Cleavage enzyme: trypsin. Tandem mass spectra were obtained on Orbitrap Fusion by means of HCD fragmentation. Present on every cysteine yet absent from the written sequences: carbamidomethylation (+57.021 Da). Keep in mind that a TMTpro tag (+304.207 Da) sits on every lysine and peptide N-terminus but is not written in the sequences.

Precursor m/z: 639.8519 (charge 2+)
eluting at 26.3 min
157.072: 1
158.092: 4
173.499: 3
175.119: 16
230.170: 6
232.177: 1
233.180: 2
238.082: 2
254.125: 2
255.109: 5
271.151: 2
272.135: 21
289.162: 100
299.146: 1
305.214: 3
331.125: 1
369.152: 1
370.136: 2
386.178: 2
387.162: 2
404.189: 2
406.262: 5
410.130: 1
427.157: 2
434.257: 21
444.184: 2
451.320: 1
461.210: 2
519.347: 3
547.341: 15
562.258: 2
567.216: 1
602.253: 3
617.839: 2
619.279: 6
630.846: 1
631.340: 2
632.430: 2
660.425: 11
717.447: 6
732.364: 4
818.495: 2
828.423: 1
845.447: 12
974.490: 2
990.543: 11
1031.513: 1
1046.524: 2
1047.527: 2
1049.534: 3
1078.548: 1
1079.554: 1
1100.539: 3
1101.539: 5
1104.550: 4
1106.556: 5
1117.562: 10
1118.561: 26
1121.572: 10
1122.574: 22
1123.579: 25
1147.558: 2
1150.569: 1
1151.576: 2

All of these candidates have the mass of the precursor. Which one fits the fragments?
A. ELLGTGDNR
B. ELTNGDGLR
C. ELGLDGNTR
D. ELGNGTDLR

Candidate A: ELLGTGDNR. Per candidate, the matched b and y ions number 14 for A, 5 for B, 7 for C and 5 for D.

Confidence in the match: 99%
Interpreted peaks:
ion	m/z
y1	175.12
y2	289.16
y3	404.19
y4	461.21
y5	562.26
y6	619.28
y7	732.36
y8	845.45
b1	434.26
b2	547.34
b3	660.43
b4	717.45
b5	818.50
b7	990.54
y1-NH3	158.09
y2-H2O	271.15
y2-NH3	272.14
y3-H2O	386.18
y3-NH3	387.16
y4-NH3	444.18
y6-NH3	602.25
y8-NH3	828.42
a1	406.26
a2	519.35
a3	632.43
p-H2O++	630.85
p-NH3++	631.34
int GTGD	331.13
cleaved tag	305.21